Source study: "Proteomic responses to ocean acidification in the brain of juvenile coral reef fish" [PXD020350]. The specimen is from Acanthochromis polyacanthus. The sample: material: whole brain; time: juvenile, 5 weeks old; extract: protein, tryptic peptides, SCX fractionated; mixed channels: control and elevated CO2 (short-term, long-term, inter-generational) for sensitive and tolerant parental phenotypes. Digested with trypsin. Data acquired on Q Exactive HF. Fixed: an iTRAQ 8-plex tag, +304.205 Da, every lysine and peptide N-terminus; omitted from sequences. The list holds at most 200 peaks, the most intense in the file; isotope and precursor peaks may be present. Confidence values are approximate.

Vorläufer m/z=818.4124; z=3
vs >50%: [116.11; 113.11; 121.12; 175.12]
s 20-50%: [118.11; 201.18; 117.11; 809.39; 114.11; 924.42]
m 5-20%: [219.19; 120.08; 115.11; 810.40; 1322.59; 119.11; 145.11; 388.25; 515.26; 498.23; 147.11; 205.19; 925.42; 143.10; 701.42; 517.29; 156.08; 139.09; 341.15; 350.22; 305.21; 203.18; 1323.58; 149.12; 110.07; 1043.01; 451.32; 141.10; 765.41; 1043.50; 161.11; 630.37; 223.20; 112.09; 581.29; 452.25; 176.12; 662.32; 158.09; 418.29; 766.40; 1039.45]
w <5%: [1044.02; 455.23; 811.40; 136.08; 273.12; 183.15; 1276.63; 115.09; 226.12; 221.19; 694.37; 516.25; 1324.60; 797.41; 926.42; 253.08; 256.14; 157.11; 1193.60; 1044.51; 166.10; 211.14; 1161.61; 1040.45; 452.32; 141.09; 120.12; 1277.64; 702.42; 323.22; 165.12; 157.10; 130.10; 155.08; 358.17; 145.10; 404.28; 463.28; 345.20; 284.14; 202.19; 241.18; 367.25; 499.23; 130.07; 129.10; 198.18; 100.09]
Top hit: M(ox)ELAPLRPWDDFFPGADR
Confidence in the match: firm, 99%
Other contenders: none found
Modified residues: oxidation on M1; Formula: C105[13C]7H165N28[15N]O31S; Mass error: +0.1 ppm; Backbone bonds with an ion: 11 of 17; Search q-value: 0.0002; Protein match: PRA1 family protein (A0A3Q1F755); Location: 5-22; Observed mass: 2452.215 Da
Fragment assignments: reporter ion (116.11) | reporter ion (113.11) | reporter ion (121.12) | y1+ (175.12) | reporter ion (118.11) | reporter ion (117.11) | y7+ (809.39) | reporter ion (114.11) | y8+ (924.42) | reporter ion (115.11) | y7+ isotope (810.40) | y11+ (1322.59) | reporter ion (119.11) | y5+ (515.26) | y5-NH3+ (498.23) | y8+ isotope (925.42) | b2-CH4SO+ (517.29) | int PGAD (341.15) | cleaved tag (305.21) | b4+ (765.41) | b3-CH4SO+ (630.37) | Imm-R-NH3 (112.09) | b2+ (581.29) | b1+ (452.25) | y1+ isotope (176.12) | y6+ (662.32) | y1-NH3+ (158.09) | y9+ (1039.45) | y7+ 2nd isotope (811.40) | y2-NH3+ (273.12) | int PGA (226.12) | b3+ (694.37) | y8+ 2nd isotope (926.42) | y1-H2O+ (157.11) | y9+ isotope (1040.45) | reporter ion (120.12) | y5-NH3+ isotope (499.23)